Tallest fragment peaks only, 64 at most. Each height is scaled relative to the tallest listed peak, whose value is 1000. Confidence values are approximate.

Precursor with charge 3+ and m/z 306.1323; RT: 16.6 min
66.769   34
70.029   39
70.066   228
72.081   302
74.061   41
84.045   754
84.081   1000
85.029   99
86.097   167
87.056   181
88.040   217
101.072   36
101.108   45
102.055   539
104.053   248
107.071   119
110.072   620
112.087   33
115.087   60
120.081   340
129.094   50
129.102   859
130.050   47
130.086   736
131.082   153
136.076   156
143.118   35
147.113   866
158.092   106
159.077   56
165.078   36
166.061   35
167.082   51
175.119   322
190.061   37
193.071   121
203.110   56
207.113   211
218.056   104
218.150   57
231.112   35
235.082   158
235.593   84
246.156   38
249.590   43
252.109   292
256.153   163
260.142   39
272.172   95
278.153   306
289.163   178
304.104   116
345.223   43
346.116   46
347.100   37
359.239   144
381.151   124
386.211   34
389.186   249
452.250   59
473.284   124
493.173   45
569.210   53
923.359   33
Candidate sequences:
1. NHEEEMK (prob. 75%)
2. none of these (prob. 25%)
Neutral mass: 915.375 Da
Ions assigned:
147.113,y1
74.061,y1++
278.153,y2
252.109,b2
381.151,b3
129.102,y1-H2O
130.086,y1-NH3
260.142,y2-H2O
389.186,y3-H2O
235.082,b2-NH3
493.173,b4-NH3
87.056,a1
84.045,immonium E-H2O
84.081,immonium K-NH3
101.108,immonium K
102.055,immonium E
104.053,immonium M
110.072,immonium H

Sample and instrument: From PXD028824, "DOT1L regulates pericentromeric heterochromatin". Source species: Mus musculus. Experimental condition: material: embryonic stem cells. The peptides result from digestion with trypsin. The data come from Q Exactive Plus.